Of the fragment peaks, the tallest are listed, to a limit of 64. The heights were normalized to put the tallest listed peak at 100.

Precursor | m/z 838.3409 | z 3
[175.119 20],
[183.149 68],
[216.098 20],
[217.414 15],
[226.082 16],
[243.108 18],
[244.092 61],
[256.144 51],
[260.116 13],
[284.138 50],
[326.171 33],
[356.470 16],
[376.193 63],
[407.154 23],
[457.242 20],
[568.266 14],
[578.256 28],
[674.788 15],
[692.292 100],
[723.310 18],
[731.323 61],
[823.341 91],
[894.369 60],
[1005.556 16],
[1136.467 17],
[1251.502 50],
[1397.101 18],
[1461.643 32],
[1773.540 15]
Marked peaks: 175.119 -> y1, 376.193 -> y3, 578.256 -> y5, 692.292 -> y6, 823.341 -> y7, 894.369 -> y8, 1136.467 -> y11, 1251.502 -> y12, 1461.643 -> y14, 731.323 -> y14^2, 244.092 -> b2, 407.154 -> b3, 226.082 -> b2-H2O, 216.098 -> a2, 243.108 -> internal-GGQ, 256.144 -> internal-PW-CO, 284.138 -> internal-PW, 326.171 -> internal-PID
Possible sequences: {"NEYSDC[+57.0215]PWPIDGGQAMNSDSNR": "99%"}
PTMs: carbamidomethylation on C6 | Elemental formula: C102H149N31O40S2 | Precursor error: -0.4 ppm | Share of listed intensity explained: 78% | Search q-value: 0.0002 | From protein: Lethal giant larvae homologue 2 domain-containing protein (TRIADDRAFT_31093, B3S8G3) | Protein positions: 374-395 | Order not fixed by the main ion series: N1-E2, S4-W8, P9-I10, G12-Q14, S18-D19, S20-N21

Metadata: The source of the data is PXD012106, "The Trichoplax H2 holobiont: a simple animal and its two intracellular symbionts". Species of origin: Trichoplax sp. H2. Recorded for this sample: material: whole animals. Digestion protease: trypsin. MS instrument: Q Exactive | fragmentation: HCD.